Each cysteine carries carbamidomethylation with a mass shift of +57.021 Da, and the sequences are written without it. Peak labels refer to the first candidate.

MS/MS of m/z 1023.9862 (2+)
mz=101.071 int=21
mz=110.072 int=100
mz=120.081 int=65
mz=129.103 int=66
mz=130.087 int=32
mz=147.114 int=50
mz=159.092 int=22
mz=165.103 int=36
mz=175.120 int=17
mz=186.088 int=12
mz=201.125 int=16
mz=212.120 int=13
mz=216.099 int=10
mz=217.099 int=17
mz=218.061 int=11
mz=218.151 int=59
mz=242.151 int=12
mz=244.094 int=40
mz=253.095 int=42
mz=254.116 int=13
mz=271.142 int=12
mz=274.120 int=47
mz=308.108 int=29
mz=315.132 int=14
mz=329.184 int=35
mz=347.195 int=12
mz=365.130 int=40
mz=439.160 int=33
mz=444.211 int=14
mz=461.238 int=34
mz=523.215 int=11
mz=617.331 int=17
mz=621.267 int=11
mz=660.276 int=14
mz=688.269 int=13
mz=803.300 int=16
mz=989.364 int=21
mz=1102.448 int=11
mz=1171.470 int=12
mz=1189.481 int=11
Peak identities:
| m/z | ion |
|---|---|
| 147.114 | y(1) |
| 218.151 | y(2) |
| 347.195 | y(3) |
| 461.238 | y(4) |
| 617.331 | y(6) |
| 308.108 | b(2) |
| 365.130 | b(3) |
| 688.269 | b(5) |
| 803.300 | b(6) |
| 989.364 | b(8) |
| 1102.448 | b(9) |
| 1189.481 | b(10) |
| 129.103 | y(1)-H2O |
| 130.087 | y(1)-NH3 |
| 201.125 | y(2)-NH3 |
| 329.184 | y(3)-H2O |
| 444.211 | y(4)-NH3 |
| 1171.470 | b(10)-H2O |
| 660.276 | a(5) |
| 186.088 | int QG |
| 216.099 | int NE-CO |
| 218.061 | int CG |
| 242.151 | int LQ |
| 244.094 | int NE |
| 253.095 | int HD |
| 271.142 | int GVN |
| 315.132 | int NEA |
| 439.160 | int HDAD |
| 101.071 | Imm-Q |
| 110.072 | Imm-H |
| 120.081 | Imm-F |
| 159.092 | Imm-W |
Matches:
1. FCGWHDADLSLQGVNEAK (99%)
Modified residues: only the fixed ones
Formula: C89H131N25O29S
Intensity explained: 84%
Bonds covered: 12 of 17
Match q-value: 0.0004
Neutral mass: 2045.958 Da

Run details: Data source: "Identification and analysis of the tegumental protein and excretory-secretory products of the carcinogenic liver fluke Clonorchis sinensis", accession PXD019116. The study covers Rattus norvegicus and Clonorchis sinensis. Recorded for this sample: time: adult stage. The digesting enzyme was trypsin. Acquisition was done on LTQ Orbitrap Elite.